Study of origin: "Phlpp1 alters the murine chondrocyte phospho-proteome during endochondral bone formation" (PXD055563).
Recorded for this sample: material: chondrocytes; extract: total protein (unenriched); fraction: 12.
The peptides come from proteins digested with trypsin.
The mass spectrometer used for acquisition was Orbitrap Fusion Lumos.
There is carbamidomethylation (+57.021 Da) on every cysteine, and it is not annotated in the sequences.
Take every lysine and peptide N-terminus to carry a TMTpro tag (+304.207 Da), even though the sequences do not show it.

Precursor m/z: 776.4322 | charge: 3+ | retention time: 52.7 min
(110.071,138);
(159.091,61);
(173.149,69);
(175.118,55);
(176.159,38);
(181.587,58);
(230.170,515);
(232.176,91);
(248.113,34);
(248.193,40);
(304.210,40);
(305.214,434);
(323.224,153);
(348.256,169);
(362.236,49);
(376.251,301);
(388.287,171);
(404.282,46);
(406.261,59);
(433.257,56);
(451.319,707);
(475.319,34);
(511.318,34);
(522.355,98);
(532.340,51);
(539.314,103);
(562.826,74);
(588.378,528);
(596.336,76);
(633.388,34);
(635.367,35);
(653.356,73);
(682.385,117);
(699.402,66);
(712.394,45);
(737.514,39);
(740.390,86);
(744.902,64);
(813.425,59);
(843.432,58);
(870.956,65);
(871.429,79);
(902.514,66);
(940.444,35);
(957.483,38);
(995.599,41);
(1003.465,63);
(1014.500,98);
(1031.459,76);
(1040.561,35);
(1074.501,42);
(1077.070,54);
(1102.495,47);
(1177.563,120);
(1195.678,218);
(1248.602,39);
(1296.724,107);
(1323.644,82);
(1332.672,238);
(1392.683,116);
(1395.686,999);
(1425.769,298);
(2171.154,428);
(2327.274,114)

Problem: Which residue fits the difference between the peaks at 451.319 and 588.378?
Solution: The interval measures 137.059 and matches histidine (H), residue mass 137.059.

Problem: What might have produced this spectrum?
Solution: KEEEATEWQHK, probability 0.99

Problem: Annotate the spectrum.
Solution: 451.319 [y1 +K]; 588.378 [y2 +H]; 902.514 [y4 +WQ]; 1332.672 [y8]; 737.514 [b1 +K]; 995.599 [b3 +EE]; 562.826 [b4++ +E]; 1195.678 [b5 +A]; 1296.724 [b6 +T]; 1425.769 [b7 +E]; 699.402 [y3-NH3]; 2327.274 [prec]; 110.071 [H immonium]; 159.091 [W immonium]; 305.214 [intact tag]
Likely interfering peptide: AYGGSMCAK, 2+, precursor 776.91. Ions: 522.355 [y2]; 539.314 [b2]; 596.336 [b3]; 653.356 [b4]; 682.385 [y3]; 740.390 [b5]; 813.425 [y4]; 871.429 [b6]; 957.483 [y6]; 1014.500 [y7]; 1031.459 [b7]; 1102.495 [b8]; 1177.563 [y8]